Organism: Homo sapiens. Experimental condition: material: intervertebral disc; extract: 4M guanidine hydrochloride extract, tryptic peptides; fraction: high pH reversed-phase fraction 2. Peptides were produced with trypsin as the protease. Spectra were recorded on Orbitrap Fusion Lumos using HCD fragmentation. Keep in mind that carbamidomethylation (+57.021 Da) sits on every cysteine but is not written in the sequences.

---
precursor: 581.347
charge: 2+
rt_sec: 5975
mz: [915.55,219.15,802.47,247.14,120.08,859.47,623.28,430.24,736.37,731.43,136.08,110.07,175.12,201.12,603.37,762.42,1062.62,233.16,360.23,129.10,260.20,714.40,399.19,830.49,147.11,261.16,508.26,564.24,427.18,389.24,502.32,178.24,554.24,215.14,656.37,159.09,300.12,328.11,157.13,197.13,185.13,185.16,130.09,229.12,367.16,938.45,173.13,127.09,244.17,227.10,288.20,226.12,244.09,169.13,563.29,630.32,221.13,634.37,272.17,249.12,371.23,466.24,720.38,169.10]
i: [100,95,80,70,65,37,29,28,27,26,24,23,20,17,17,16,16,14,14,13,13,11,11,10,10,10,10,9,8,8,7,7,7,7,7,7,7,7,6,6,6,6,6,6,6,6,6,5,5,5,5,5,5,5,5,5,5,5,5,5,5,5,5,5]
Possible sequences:
* VFLAQTLELK - 99%
Elemental formula: C55H92N12O15 | Intensity explained: 59% | Cleavages seen: 9 of 9 | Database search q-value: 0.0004 | Taxon: Homo sapiens | Observed mass: 1160.679 Da | Residues the ladder does not order: none
Fragment ions: y8 at 915.55 | a2 at 219.15 | y7 at 802.47 | b2 at 247.14 | immonium F at 120.08 | y6 at 731.43 | y5 at 603.37 | y9 at 1062.62 | internal FL-CO at 233.16 | b3 at 360.23 | y1-H2O at 129.10 | y2 at 260.20 | y6-NH3 at 714.40 | y1 at 147.11 | internal FL at 261.16 | y3 at 389.24 | y4 at 502.32 | internal TL at 215.14 | internal LA-CO at 157.13 | internal TL-H2O at 197.13 | internal LA at 185.13 | y1-NH3 at 130.09 | y3-H2O at 371.23